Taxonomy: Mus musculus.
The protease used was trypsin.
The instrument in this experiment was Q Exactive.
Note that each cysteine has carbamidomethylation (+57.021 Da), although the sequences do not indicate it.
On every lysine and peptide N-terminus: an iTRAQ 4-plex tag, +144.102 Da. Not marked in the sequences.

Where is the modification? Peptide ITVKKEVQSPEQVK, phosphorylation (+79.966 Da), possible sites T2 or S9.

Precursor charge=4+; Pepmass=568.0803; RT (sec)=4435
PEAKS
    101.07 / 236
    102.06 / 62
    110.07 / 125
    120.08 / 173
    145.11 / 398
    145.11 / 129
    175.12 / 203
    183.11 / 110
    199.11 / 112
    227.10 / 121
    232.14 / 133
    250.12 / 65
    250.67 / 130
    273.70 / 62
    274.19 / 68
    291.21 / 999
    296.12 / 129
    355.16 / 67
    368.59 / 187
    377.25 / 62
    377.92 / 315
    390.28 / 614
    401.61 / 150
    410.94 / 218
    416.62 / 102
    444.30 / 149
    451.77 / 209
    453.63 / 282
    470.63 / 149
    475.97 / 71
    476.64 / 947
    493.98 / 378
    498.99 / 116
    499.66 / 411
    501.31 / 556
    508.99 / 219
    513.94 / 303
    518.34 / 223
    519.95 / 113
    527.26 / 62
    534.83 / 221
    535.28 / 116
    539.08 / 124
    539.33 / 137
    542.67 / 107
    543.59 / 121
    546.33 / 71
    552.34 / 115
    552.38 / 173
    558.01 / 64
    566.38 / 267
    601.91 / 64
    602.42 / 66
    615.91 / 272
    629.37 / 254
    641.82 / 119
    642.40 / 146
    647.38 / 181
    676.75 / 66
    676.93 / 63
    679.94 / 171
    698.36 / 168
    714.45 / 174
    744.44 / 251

Putting the modification on S9 matches b6^3 at 377.92, b8^3 at 453.63 and y10^3 at 513.94; putting it on T2 does not. So it is S9: ITVKKEVQS(ph)PEQVK.

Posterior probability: 99%
Explained peaks: 291.21: y1; 390.28: y2; 501.31: y3-NH3; 145.11: tag ion; 377.92: b6^3; 513.94: y10^3; 453.63: b8^3; 615.91: b7^2; 566.38: b6^2; 629.37: y4-H2O; 744.44: y5; 101.07: immonium Q; 518.34: y3; 410.94: b7^3; 647.38: y4; 714.45: b9-H3PO4^2; 679.94: b8^2; 227.10: internal-PE; 543.59: precursor-H3PO4^4; 199.11: internal-PE-CO; 274.19: y1-NH3; 355.16: internal-PEQ; 102.06: immonium E